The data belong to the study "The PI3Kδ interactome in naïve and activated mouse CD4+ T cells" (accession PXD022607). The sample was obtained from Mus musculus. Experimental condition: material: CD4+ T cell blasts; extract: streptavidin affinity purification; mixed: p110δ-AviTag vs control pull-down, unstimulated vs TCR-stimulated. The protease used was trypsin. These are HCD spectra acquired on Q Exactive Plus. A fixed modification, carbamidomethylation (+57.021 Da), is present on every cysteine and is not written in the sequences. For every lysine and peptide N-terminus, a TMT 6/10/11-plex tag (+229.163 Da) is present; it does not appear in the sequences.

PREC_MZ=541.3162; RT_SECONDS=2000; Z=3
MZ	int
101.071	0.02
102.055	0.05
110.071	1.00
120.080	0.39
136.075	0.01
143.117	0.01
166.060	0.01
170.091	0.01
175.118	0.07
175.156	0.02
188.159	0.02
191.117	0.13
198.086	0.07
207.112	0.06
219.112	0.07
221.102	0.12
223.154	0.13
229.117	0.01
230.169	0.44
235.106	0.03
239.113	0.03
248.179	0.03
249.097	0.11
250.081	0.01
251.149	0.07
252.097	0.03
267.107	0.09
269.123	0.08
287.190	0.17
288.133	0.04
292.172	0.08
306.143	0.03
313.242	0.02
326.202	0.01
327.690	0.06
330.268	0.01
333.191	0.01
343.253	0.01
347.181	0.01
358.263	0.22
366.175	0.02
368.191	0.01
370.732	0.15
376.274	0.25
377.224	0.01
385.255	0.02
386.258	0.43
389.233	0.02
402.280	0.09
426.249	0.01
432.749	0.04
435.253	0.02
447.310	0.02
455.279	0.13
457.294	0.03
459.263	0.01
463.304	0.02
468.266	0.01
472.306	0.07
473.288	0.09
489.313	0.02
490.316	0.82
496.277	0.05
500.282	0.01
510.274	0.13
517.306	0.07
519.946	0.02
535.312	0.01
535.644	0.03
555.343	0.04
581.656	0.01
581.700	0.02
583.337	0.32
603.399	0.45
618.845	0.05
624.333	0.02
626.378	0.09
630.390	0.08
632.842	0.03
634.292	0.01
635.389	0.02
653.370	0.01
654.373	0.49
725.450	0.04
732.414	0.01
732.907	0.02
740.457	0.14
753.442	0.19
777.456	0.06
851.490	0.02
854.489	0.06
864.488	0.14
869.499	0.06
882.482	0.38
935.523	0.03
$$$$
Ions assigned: 101.07 = Imm-Q, 102.06 = Imm-E, 110.07 = Imm-H, 170.09 = internal S(-h2o)Q-CO, 198.09 = internal S(-h2o)Q, 223.15 = internal HI-CO, 229.12 = internal VE, 230.17 = intact tag, 239.11 = internal EH-CO, 249.10 = internal EH-H2O, 251.15 = internal HI, 267.11 = internal EH, 269.12 = internal S(-h2o)QA, 287.19 = b1, 358.26 = a2, 366.18 = internal VEH, 368.19 = internal VS(-h2o)QA, 370.73 = y4++, 376.27 = y1, 386.26 = b2, 426.25 = y5-H2O++, 435.25 = y5++, 455.28 = b3, 472.31 = y2-H2O, 473.29 = y2-NH3, 490.32 = y2, 510.27 = b8++, 535.31 = parent-H2O+++, 535.64 = parent-NH3+++, 555.34 = a4, 583.34 = b4, 603.40 = y3, 618.85 = y9++, 626.38 = a5, 654.37 = b5, 725.45 = a6, 740.46 = y4, 753.44 = b6, 851.49 = y5-H2O, 854.49 = a7, 869.50 = y5, 882.48 = b7
Best hit: GVS(-h2o)QAVEHINK
Confidence: strong
Other candidates: none close
Backbone bonds with an ion: 10 of 10
Observed mass: 1620.927 Da
Residues whose order the peaks leave open: none